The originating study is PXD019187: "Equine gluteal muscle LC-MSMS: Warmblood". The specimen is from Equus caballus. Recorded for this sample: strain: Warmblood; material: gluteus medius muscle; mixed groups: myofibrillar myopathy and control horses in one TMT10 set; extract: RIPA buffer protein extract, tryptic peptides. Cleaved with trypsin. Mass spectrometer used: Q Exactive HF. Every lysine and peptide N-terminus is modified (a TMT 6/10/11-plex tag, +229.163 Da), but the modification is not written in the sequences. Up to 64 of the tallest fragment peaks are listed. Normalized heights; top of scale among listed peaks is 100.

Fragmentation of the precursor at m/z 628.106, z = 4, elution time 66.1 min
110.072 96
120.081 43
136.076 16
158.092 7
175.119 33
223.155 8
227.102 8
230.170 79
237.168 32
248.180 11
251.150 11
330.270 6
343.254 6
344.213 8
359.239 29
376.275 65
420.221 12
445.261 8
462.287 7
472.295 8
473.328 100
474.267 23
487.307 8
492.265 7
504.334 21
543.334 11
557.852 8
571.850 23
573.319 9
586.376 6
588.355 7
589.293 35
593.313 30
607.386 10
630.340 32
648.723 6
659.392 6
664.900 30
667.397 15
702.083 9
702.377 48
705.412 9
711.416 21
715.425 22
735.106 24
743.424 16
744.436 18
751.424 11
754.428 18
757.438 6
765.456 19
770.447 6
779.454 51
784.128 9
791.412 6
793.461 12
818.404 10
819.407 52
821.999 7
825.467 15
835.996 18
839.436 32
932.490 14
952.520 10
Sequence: NTQGILKDTQLHLDDALR (very high, 99%)
Modified residues: only the fixed ones
Formula: C103[13C]8H187N29[15N]2O34
Theoretical neutral mass: 2508.4066 Da
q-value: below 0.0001
Stretches of unproven order: L6-K7, A16-L17
Fragment ions: H immonium (110.072), intact tag (230.170), b10++ (779.454), y6+ (702.377), y5+ (589.293), y1+ (175.119), y7+ (839.436), b4+ (630.340), b8++ (664.900), y3+ (359.239), y4+ (474.267), b9++ (715.425), b11++ (835.996), b5+ (743.424), y7++ (420.221), b7++ (607.386), y8+ (952.520), b3+ (573.319), b2+ (445.261), b1+ (344.213), y1-NH3+ (158.092), b10-H2O++ (770.447), internal LKD (586.376)
Probable co-eluting peptide: DFTPELQASYQK [z=3] - y1+ (376.275), b2+ (492.265), y2+ (504.334), b3+ (593.313), y3+ (667.397), y4+ (754.428), b5+ (819.407), y5+ (825.467), b6+ (932.490)